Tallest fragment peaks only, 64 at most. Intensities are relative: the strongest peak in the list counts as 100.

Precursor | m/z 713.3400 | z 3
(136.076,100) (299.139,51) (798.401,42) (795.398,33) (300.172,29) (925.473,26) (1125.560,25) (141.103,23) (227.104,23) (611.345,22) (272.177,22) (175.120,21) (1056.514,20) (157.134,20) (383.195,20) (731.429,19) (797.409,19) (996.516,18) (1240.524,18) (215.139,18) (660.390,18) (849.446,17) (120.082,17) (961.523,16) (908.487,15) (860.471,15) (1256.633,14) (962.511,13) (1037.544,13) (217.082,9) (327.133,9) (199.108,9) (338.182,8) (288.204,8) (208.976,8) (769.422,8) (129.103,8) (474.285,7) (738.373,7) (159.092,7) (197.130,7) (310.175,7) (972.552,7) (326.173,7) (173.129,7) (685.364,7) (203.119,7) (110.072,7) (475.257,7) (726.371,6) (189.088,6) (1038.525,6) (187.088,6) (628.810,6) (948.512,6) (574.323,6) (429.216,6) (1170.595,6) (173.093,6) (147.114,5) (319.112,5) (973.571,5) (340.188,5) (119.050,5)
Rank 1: YYDTPELSLMQADHWLR, probability 99%
Modifications: none; Monoisotopic mass: 2136.9939 Da; Mass error: +2.0 ppm; Intensity explained: 40%; Bond coverage: 12 of 16; Order taken from the database: D3-T4, P5-E6, S8-L9
Labelled peaks: immonium H (110.072); immonium Y (136.076); immonium W (159.092); y1 (175.120); y2 (288.204); a2 (299.139); b2 (327.133); internal PEL (340.188); y3 (474.285); y4 (611.345); y10^2+ (628.810); y11^2+ (685.364); y5 (726.371); y6 (797.409); y13^2+ (798.401); y7 (925.473); y8 (1056.514); y10 (1256.633)

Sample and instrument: Source organism: Homo sapiens. Dissociation method: HCD.